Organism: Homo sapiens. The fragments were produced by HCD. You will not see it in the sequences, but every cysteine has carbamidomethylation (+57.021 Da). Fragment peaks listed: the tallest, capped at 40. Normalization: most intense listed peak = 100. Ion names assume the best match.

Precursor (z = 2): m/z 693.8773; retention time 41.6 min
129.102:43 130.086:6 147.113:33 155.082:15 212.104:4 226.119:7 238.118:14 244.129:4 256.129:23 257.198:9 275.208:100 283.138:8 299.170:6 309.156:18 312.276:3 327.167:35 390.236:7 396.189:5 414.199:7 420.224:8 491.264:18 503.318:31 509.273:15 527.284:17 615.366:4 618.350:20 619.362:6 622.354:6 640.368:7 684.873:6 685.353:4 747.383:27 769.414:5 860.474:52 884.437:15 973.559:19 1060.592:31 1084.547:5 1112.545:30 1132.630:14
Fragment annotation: 275.208 -> y2 | 860.474 -> y7 | 129.102 -> y1-18 | 327.167 -> b4 | 147.113 -> y1 | 503.318 -> y4 | 1060.592 -> y9 | 1112.545 -> b11 | 747.383 -> y6 | 256.129 -> b3 | 618.350 -> y5 | 973.559 -> y8 | 309.156 -> b4-18 | 527.284 -> b6 | 509.273 -> b6-18 | 884.437 -> b9 | 155.082 -> b2 | 238.118 -> b3-18 | 257.198 -> y2-18 | 640.368 -> b7 | 390.236 -> y3 | 414.199 -> b5 | 622.354 -> b7-18 | 684.873 -> p-18(2+) | 299.170 -> a4 | 130.086 -> y1-17 | 769.414 -> b8 | 396.189 -> b5-18 | 1084.547 -> a11 | 244.129 -> internal DK
Proposed peptide: PGTASLIEDIDKK [99%]
Calculated monoisotopic mass: 1385.7402 Da
Precursor mass error: -0.1 ppm
Bond coverage: 11 of 12
Source protein: U6 snRNA-associated Sm-like protein LSm1 (LSM1, O15116)
Protein positions: 5-17
Residues whose order the peaks leave open: P1-G2